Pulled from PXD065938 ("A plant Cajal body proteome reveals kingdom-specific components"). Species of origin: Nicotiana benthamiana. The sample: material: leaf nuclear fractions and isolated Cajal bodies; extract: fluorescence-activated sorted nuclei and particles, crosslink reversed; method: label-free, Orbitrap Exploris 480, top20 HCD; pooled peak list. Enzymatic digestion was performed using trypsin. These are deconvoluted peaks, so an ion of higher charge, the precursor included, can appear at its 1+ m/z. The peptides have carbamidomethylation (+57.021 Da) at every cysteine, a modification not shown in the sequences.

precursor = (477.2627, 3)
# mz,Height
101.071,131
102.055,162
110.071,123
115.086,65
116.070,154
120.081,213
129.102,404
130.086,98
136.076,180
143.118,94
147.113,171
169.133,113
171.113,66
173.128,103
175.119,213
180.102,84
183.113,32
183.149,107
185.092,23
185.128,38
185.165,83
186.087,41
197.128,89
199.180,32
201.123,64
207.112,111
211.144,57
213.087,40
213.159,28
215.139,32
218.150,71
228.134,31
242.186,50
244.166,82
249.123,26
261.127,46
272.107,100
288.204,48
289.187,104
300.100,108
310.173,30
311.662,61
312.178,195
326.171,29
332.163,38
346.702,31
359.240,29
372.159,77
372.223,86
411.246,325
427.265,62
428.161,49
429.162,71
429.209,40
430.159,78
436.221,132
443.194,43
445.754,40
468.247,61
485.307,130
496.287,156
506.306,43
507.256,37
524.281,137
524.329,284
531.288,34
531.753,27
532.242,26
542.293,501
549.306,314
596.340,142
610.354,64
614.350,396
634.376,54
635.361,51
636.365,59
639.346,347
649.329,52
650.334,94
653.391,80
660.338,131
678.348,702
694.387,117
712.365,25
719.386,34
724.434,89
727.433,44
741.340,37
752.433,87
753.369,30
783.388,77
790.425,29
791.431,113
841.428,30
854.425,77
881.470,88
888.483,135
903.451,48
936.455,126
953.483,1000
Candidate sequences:
1) LKGQDPLELM[+15.9949]AAK	99%
Molecular formula: C62H108N16O20S
Matched intensity: 44%
Bonds covered: 10 of 12
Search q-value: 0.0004
Stretches of unproven order: L1-K2, G3-Q4
Labelled peaks: 101.071 is Imm-Q, 102.055 is Imm-E, 129.102 is y1-H2O, 130.086 is y1-NH3, 147.113 is y1, 201.123 is y2-NH3, 218.150 is y2, 242.186 is b2, 289.187 is y3, 311.662 is b6-NH3²⁺, 326.171 is int(DPL), 332.163 is int(LM[+15.9949]A), 372.223 is y4-CH4SO, 427.265 is b4, 429.209 is int(KGQD), 436.221 is y4, 485.307 is y5-CH4SO, 524.281 is b5-H2O, 542.293 is b5, 549.306 is y5, 614.350 is y6-CH4SO, 639.346 is b6, 650.334 is y12-NH3²⁺, 660.338 is y6-H2O, 678.348 is y6, 724.434 is a7, 727.433 is y7-CH4SO, 752.433 is b7, 791.431 is y7, 881.470 is b8, 888.483 is y8